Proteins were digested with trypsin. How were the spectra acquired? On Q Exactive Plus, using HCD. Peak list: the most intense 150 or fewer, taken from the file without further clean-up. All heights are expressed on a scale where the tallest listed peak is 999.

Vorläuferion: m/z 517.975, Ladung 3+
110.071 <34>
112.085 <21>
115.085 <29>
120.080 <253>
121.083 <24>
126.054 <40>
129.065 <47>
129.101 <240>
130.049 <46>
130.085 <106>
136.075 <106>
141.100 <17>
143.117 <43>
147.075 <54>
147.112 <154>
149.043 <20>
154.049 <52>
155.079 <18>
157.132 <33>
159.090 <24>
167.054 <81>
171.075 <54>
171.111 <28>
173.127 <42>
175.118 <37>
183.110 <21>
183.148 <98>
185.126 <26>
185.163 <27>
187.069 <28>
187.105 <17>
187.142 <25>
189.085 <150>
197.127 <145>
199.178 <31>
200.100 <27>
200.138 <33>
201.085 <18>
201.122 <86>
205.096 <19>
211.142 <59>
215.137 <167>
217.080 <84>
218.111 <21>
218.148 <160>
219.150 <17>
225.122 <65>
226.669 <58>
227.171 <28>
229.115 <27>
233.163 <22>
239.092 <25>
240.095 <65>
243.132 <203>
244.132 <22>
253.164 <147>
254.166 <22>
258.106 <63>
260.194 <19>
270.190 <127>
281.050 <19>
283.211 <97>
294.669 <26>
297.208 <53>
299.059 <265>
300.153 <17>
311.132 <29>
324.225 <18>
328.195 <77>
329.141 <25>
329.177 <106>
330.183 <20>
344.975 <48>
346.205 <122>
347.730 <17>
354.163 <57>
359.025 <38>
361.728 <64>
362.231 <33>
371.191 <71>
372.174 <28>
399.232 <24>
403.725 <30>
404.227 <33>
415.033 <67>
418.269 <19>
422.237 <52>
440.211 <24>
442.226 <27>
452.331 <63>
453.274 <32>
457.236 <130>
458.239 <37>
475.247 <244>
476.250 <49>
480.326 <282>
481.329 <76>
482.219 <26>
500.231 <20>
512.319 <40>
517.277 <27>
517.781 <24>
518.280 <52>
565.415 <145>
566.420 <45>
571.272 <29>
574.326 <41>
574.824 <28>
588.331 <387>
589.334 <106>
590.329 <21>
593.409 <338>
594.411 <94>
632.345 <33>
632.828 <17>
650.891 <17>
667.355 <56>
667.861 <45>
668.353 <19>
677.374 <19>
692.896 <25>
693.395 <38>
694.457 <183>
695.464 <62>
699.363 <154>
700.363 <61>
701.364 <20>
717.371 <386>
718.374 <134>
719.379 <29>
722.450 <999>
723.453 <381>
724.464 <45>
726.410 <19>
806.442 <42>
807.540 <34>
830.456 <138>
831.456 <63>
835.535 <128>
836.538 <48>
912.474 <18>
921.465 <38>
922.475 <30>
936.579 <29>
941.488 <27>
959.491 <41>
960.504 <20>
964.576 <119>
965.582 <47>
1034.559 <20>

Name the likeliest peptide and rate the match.
LRPLLEIEIEQAK, almost certain

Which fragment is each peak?
112.085 -> Imm-R-NH3, 129.101 -> y1-H2O, 130.085 -> y1-NH3, 147.112 -> y1, 175.118 -> b3-H2O++, 183.148 -> int. PL-CO, 199.178 -> int. LL-CO, 200.100 -> int. QA, 200.138 -> y2-H2O, 201.122 -> y2-NH3, 211.142 -> int. PL, 215.137 -> int. LE-CO, 218.148 -> y2, 219.150 -> y2 isotope, 225.122 -> int. LE-H2O, 227.171 -> int. LL, 240.095 -> int. EQ-H2O, 243.132 -> int. LE, 253.164 -> b2-NH3, 254.166 -> b2-NH3 isotope, 258.106 -> int. EQ, 270.190 -> b2, 294.669 -> y5++, 297.208 -> b5++, 311.132 -> int. EQA-H2O, 324.225 -> int. PLL, 328.195 -> y3-H2O, 329.141 -> int. EQA, 329.177 -> y3-NH3, 330.183 -> y3-NH3 isotope, 346.205 -> y3, 354.163 -> int. EIE-H2O, 361.728 -> b6++, 362.231 -> b6++ isotope, 371.191 -> int. IEQ, 372.174 -> int. EIE, 418.269 -> b7++, 442.226 -> int. IEQA, 452.331 -> a4, 457.236 -> y4-H2O, 458.239 -> y4-H2O isotope, 475.247 -> y4, 476.250 -> y4 isotope, 480.326 -> b4, 481.329 -> b4 isotope, 500.231 -> int. EIEQ, 565.415 -> a5, 566.420 -> a5 isotope, 588.331 -> y5, 589.334 -> y5 isotope, 593.409 -> b5, 594.411 -> b5 isotope, 694.457 -> a6, 695.464 -> a6 isotope, 699.363 -> y6-H2O, 700.363 -> y6-H2O isotope, 701.364 -> y6-H2O 2nd isotope, 717.371 -> y6, 718.374 -> y6 isotope, 719.379 -> y6 2nd isotope, 722.450 -> b6, 723.453 -> b6 isotope, 807.540 -> a7, 830.456 -> y7, 831.456 -> y7 isotope, 835.535 -> b7, 836.538 -> b7 isotope, 936.579 -> a8, 941.488 -> y8-H2O, 959.491 -> y8, 964.576 -> b8, 965.582 -> b8 isotope

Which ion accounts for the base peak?
The annotation at m/z 722.450 is b6, which stands for the first 6 residues (LRPLLE), charge 1+.

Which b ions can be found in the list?
b2, b4, b5, b6, b7 and b8.

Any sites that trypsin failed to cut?
None.